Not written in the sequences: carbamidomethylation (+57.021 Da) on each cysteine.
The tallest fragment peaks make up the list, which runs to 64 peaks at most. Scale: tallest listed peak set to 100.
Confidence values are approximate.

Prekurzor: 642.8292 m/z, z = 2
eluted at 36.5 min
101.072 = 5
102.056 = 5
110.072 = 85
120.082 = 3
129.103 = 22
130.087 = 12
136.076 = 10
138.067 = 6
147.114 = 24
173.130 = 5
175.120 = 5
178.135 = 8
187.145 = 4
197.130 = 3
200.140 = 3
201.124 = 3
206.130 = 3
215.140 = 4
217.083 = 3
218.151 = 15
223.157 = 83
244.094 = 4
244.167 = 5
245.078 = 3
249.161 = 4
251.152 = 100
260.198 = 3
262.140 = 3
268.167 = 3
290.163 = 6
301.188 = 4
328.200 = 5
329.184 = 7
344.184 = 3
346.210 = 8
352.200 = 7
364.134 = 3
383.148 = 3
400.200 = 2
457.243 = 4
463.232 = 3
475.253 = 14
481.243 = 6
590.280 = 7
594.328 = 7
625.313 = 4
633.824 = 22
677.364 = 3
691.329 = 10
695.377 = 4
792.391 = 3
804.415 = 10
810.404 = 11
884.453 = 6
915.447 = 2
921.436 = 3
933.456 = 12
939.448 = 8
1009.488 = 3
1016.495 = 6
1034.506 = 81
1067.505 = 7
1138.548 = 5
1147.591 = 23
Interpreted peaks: {"y1 +K": 147.114, "y2 +A": 218.151, "y3 +Q": 346.210, "y4 +E": 475.253, "y5 +D": 590.280, "y6 +T": 691.329, "y7 +L": 804.415, "y8 +E": 933.456, "y9 +T": 1034.506, "y10 +L": 1147.591, "b2 +HL": 251.152, "b3 +T": 352.200, "b4 +E": 481.243, "b5 +L": 594.328, "b6 +T": 695.377, "b7 +D": 810.404, "b8 +E": 939.448, "b9 +Q": 1067.505, "b10 +A": 1138.548, "y1-H2O": 129.103, "y1-NH3": 130.087, "y2-H2O": 200.140, "y2-NH3": 201.124, "y3-H2O": 328.200, "y3-NH3": 329.184, "y4-H2O": 457.243, "y8-H2O": 915.447, "y9-H2O": 1016.495, "b4-H2O": 463.232, "b6-H2O": 677.364, "b7-H2O": 792.391, "b8-H2O": 921.436, "a2": 223.157, "p-H2O++": 633.824, "internal-LT-CO": 187.145, "internal-LT-H2O": 197.130, "internal-LT": 215.140, "internal-TD": 217.083, "internal-DE": 245.078, "internal-LTE": 344.184, "imm. Q": 101.072, "imm. E": 102.056, "imm. H": 110.072}
Proposed sequence: HLTELTDEQAK (99%)
Elemental formula: C54H89N15O21; Mass error: +6.3 ppm; Matched intensity: 88%; Cleavages seen: 10 of 10; Organism: Homo sapiens; Neutral mass: 1283.644 Da; Residues whose order the peaks leave open: none

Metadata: The sample comes from Homo sapiens. Conditions of this sample: material: saliva; clinical group: healthy; fraction: 8. Which fragmentation method? HCD.